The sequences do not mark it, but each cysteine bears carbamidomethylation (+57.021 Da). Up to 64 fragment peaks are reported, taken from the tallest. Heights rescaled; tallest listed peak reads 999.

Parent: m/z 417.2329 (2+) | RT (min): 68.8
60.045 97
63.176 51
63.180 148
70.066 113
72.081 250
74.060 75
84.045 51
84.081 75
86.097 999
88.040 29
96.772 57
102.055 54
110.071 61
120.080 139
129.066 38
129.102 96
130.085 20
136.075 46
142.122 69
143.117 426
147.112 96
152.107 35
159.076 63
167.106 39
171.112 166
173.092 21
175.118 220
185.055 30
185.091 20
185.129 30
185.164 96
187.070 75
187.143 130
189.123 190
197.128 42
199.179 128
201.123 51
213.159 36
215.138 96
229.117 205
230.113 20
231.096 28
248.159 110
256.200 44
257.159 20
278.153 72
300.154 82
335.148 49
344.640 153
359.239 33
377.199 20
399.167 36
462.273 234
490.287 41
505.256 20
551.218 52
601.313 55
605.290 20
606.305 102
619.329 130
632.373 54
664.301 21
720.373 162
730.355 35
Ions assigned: y1 +K (147.112) | y2 +T (248.159) | y3 +E (377.199) | y4 +L (490.287) | y5 +E (619.329) | y6 +T (720.373) | b2 +LT (215.138) | y1-H2O (129.102) | y1-NH3 (130.085) | y5-H2O (601.313) | b2-H2O (197.128) | a2 (187.143) | T immonium (74.060) | E-H2O immonium (84.045) | K-NH3 immonium (84.081) | L/I immonium (86.097) | E immonium (102.055)
Match: LTELETK (prob. 99%)
PTMs: none | Molecular formula: C36H64N8O14 | Calculated monoisotopic mass: 832.4542 Da | Error: -3.5 ppm | Matched intensity: 36% | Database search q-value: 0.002 | Precursor neutral mass: 832.451 Da | Order not fixed by the main ion series: none

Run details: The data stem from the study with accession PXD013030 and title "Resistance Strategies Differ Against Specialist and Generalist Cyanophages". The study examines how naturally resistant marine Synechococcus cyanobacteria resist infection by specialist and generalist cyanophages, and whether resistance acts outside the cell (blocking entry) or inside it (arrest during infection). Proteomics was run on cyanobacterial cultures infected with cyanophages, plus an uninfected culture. Cleaved with trypsin. Acquisition: HCD on Q Exactive.